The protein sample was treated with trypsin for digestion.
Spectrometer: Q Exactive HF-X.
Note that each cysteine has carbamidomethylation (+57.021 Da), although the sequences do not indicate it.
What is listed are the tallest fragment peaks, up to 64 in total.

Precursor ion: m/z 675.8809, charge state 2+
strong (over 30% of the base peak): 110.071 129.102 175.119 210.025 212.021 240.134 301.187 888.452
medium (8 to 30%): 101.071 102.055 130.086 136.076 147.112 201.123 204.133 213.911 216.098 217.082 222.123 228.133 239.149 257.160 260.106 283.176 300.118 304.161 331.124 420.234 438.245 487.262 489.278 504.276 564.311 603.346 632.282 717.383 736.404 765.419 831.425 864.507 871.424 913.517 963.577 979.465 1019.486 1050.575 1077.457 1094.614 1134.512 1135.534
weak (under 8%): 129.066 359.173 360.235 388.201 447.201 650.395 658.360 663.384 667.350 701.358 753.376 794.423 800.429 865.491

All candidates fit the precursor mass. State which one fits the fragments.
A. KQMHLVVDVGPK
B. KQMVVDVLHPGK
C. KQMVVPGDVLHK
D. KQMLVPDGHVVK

Select B (KQMVVDVLHPGK). Matched b and y ion counts: 7 for A, 16 for B, 8 for C and 5 for D.

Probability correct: 0.99
Assignments: immonium Q = 101.071 | immonium H = 110.071 | y(1)-H2O = 129.102 | y(1)-NH3 = 130.086 | y(1) = 147.112 | y(2) = 204.133 | b(2)-H2O = 239.149 | b(2)-NH3 = 240.134 | b(2) = 257.160 | y(3)-H2O = 283.176 | y(3) = 301.187 | int. QMV = 359.173 | b(3) = 388.201 | y(4)-H2O = 420.234 | y(4) = 438.245 | b(4) = 487.262 | y(6) = 650.395 | b(6) = 701.358 | y(7) = 765.419 | b(7) = 800.429 | y(8) = 864.507 | b(8) = 913.517 | y(9) = 963.577 | b(9) = 1050.575 | y(10) = 1094.614